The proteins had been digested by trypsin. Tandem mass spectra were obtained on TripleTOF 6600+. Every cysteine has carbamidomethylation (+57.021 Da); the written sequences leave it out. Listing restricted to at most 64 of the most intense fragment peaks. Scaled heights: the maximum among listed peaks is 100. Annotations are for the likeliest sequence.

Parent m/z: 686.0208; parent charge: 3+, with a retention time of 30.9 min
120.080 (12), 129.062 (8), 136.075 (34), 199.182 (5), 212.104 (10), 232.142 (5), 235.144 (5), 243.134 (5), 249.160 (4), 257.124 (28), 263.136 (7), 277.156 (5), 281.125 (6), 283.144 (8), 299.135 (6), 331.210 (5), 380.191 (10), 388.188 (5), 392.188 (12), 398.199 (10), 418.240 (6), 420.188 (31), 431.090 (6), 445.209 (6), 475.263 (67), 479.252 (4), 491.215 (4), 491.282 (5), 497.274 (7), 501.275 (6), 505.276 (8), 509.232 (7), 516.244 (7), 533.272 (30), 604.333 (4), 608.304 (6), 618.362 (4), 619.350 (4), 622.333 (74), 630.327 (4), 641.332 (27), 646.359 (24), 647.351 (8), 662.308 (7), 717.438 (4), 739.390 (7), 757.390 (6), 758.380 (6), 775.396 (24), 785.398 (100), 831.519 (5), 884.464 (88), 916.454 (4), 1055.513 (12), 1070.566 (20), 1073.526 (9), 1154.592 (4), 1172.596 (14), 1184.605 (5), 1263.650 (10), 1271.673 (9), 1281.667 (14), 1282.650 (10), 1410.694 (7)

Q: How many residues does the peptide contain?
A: Peptide length = 19 residues.

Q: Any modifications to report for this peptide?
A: None to report.

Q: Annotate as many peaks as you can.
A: {"120.08": "imm. F", "136.08": "imm. Y", "212.10": "internal PN", "232.14": "y2", "243.13": "internal LE", "249.16": "internal YI-CO", "257.12": "b3", "277.16": "internal YI", "281.13": "internal PNS-H2O", "299.14": "internal PNS", "331.21": "y3", "418.24": "y4", "420.19": "b4", "475.26": "y5", "497.27": "internal PNSVV", "505.28": "a5", "516.24": "b5-NH3", "533.27": "b5", "618.36": "a6", "622.33": "y6", "641.33": "y12++", "646.36": "b6", "757.39": "b7-H2O", "758.38": "b7-NH3", "775.40": "b7", "785.40": "y7", "884.46": "y8", "1055.51": "b10-H2O", "1070.57": "y10", "1073.53": "b10", "1154.59": "b11-H2O", "1172.60": "b11", "1184.61": "y11", "1263.65": "y12-H2O", "1271.67": "b12", "1281.67": "y12", "1410.69": "y13"}

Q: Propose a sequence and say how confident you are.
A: GAQYILEPNSVVYFGSVGR
Assignment confidence: high, 99%
Alternative assignments: none in contention

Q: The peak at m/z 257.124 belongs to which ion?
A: m/z 257.124: b3, the first 3 residues (GAQ), charge 1+.

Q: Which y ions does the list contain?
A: y2, y3, y4, y5, y6, y7, y8, y10, y11, y12 and y13.

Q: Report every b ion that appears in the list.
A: b3, b4, b5, b6, b7, b10, b11 and b12.

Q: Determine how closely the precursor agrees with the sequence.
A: From the calculated m/z, 686.0215, an error of -1.0 ppm follows.